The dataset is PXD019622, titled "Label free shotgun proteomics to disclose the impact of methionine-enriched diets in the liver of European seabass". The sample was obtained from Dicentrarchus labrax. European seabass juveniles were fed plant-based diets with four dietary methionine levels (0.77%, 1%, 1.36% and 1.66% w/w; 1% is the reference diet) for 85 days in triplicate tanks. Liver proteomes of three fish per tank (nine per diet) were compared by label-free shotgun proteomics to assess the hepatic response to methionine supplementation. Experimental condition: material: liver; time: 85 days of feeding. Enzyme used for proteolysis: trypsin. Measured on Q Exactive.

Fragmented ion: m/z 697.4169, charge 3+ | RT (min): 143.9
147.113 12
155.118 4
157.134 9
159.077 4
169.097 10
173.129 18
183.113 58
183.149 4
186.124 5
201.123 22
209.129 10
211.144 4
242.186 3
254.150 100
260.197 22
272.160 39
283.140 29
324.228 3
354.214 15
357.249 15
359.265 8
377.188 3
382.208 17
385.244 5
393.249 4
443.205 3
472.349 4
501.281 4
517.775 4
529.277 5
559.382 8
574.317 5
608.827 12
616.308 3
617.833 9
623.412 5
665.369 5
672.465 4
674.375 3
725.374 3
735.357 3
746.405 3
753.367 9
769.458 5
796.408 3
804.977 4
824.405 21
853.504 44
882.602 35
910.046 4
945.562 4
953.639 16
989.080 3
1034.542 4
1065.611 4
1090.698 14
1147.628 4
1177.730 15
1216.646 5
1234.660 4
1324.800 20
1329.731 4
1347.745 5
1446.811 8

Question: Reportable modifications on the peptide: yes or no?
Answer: No, none.

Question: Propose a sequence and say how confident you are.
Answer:
1) LSALPANVFSHAPLLSLVLK 0.99

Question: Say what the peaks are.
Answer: 254.15: b(3)-H2O, 183.11: b(2)-H2O, 853.50: y(16)²⁺, 272.16: b(3), 882.60: y(8), 283.14: PAN internal, 260.20: y(2), 201.12: b(2), 1324.80: y(12), 173.13: a(2), 382.21: PANV internal, 953.64: y(9), 1177.73: y(11), 357.25: a(4), 1090.70: y(10), 147.11: y(1), 169.10: PA internal, 559.38: y(5), 359.27: y(3), 623.41: PLLSLV internal, 529.28: PANVF internal, 769.46: y(14)²⁺, 385.24: b(4), 910.05: y(17)²⁺, 183.15: LP-CO internal, 945.56: y(18)²⁺, 211.14: LP internal, 472.35: y(4), 804.98: y(15)²⁺, 672.47: y(6), 159.08: SA internal, 443.21: FSHA internal, 616.31: PANVFS internal, 989.08: y(19)²⁺, 324.23: PLL internal, 242.19: y(2)-H2O

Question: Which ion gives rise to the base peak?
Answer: That's b(3)-H2O at m/z 254.150, in other words the first 3 residues (LSA), charge 1+ after loss of water.

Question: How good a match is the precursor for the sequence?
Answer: Theoretical m/z = 697.4173, thus error = -0.5 ppm.

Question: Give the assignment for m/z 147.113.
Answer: The ion y(1) accounts for m/z 147.113: the last residue (K), charge 1+.

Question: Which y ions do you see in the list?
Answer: y1, y2, y3, y4, y5, y6, y8, y9, y10, y11, y12, y14, y15, y16, y17, y18 and y19.